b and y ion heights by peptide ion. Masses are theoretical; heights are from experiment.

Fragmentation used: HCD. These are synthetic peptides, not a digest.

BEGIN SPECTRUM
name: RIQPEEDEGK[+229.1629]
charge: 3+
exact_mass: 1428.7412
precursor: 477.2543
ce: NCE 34
  m/z 398.251 I 999 b3+
  m/z 433.297 I 939 y2+
  m/z 624.346 I 240 b5+
  m/z 376.276 I 210 y1+
  m/z 868.416 I 200 b7+
  m/z 562.340 I 180 y3+
  m/z 677.367 I 180 y4+
  m/z 753.389 I 120 b6+
  m/z 806.409 I 100 y5+
  m/z 270.192 I 70 b2+
  m/z 516.756 I 70 y7++
  m/z 637.327 I 50 y9++
  m/z 217.152 I 40 y2++
  m/z 199.629 I 20 b3++
  m/z 935.452 I 20 y6+
  m/z 377.198 I 10 b6++
END SPECTRUM

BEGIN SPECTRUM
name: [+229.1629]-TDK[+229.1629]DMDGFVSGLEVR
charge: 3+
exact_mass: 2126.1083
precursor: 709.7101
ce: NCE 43
  m/z 274.187 I 999 y2+
  m/z 175.119 I 899 y1+
  m/z 459.768 I 649 b4++
  m/z 582.802 I 549 b6++
  m/z 963.526 I 539 y9+
  m/z 684.847 I 440 b8++
  m/z 611.313 I 430 b7++
  m/z 446.245 I 410 b2+
  m/z 660.367 I 190 y6+
  m/z 1209.593 I 150 y11+
  m/z 331.218 I 130 b1+
  m/z 573.336 I 110 y5+
  m/z 734.381 I 110 b9++
  m/z 806.408 I 110 b11++
  m/z 759.436 I 90 y7+
  m/z 525.289 I 70 b5++
  m/z 777.897 I 70 b10++
  m/z 841.443 I 70 y13++
  m/z 1078.553 I 60 y10+
  m/z 403.230 I 50 y3+
  m/z 402.255 I 40 b3++
END SPECTRUM

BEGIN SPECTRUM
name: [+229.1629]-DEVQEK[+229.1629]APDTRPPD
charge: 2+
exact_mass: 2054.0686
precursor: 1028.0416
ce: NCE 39
  m/z 585.299 I 999 y5+
  m/z 328.150 I 440 y3+
  m/z 474.240 I 240 b2+
  m/z 345.197 I 160 b1+
  m/z 231.098 I 150 y2+
  m/z 735.896 I 110 b9++
  m/z 1470.784 I 110 b9+
  m/z 573.308 I 100 b3+
  m/z 830.409 I 100 b5+
  m/z 701.367 I 90 b4+
  m/z 1187.667 I 90 b6+
  m/z 797.379 I 80 y7+
  m/z 855.947 I 80 y13++
  m/z 864.470 I 60 b11++
  m/z 868.416 I 60 y8+
  m/z 1258.704 I 60 b7+
  m/z 629.856 I 50 b7++
  m/z 484.251 I 40 y4+
  m/z 613.341 I 30 y9++
  m/z 1225.674 I 30 y9+
  m/z 678.382 I 20 b8++
  m/z 791.425 I 20 y12++
  m/z 1354.716 I 20 y10+
  m/z 700.326 I 10 y6+
  m/z 741.891 I 10 y11++
  m/z 786.419 I 10 b10++
  m/z 1482.775 I 10 y11+
  m/z 1581.843 I 10 y12+
  m/z 1710.886 I 10 y13+
END SPECTRUM

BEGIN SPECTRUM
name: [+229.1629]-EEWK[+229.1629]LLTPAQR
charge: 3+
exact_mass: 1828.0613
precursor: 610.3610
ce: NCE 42
  m/z 175.119 I 999 y1+
  m/z 516.300 I 909 b4++
  m/z 572.842 I 729 b5++
  m/z 471.267 I 539 y4+
  m/z 629.384 I 509 b6++
  m/z 488.255 I 500 b2+
  m/z 359.213 I 420 b1+
  m/z 679.908 I 350 b7++
  m/z 572.315 I 260 y5+
  m/z 671.414 I 260 y9++
  m/z 685.399 I 230 y6+
  m/z 798.483 I 230 y7+
  m/z 674.335 I 140 b3+
  m/z 735.935 I 140 y10++
  m/z 827.982 I 120 b10++
  m/z 303.178 I 90 y2+
  m/z 578.374 I 70 y8++
  m/z 763.953 I 70 b9++
  m/z 374.215 I 50 y3+
  m/z 728.434 I 30 b8++
  m/z 1031.593 I 20 b4+
  m/z 1155.741 I 20 y8+
END SPECTRUM

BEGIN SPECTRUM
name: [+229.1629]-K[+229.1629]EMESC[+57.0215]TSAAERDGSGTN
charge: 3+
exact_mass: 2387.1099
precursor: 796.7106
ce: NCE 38
  m/z 488.781 I 999 b4++
  m/z 358.739 I 824 b2++
  m/z 706.352 I 674 b8++
  m/z 612.312 I 649 b6++
  m/z 662.836 I 475 b7++
  m/z 741.870 I 450 b9++
  m/z 532.297 I 400 b5++
  m/z 424.259 I 375 b3++
  m/z 777.389 I 375 b10++
  m/z 1064.460 I 350 y11+
  m/z 133.061 I 300 y1+
  m/z 977.428 I 275 y10+
  m/z 841.910 I 250 b11++
  m/z 906.391 I 250 y9+
  m/z 1165.508 I 225 y12+
  m/z 234.108 I 175 y2+
  m/z 294.218 I 150 b1++
  m/z 835.354 I 125 y8+
  m/z 976.554 I 125 b4+
  m/z 1412.571 I 125 y14+
  m/z 587.428 I 100 b1+
  m/z 716.471 I 100 b2+
  m/z 847.511 I 75 b3+
  m/z 1049.501 I 75 b15++
  m/z 1078.012 I 75 b16++
  m/z 1325.539 I 75 y13+
END SPECTRUM

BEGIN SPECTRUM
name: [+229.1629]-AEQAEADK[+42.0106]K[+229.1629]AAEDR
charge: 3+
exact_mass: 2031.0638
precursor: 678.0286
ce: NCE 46
  m/z 175.119 I 999 y1+
  m/z 290.146 I 470 y2+
  m/z 430.250 I 420 b2+
  m/z 301.207 I 340 b1+
  m/z 558.308 I 330 b3+
  m/z 629.346 I 180 b4+
  m/z 758.388 I 160 b5+
  m/z 944.452 I 140 b7+
  m/z 561.263 I 120 y5+
  m/z 544.817 I 100 y7++
  m/z 490.226 I 80 y4+
  m/z 419.188 I 50 y3+
  m/z 736.411 I 40 b9++
  m/z 829.425 I 40 b6+
  m/z 1088.626 I 40 y7+
  m/z 1114.558 I 30 b8+
  m/z 637.849 I 20 y9++
  m/z 918.521 I 20 y6+
  m/z 929.483 I 20 b13++
  m/z 1203.653 I 10 y8+
END SPECTRUM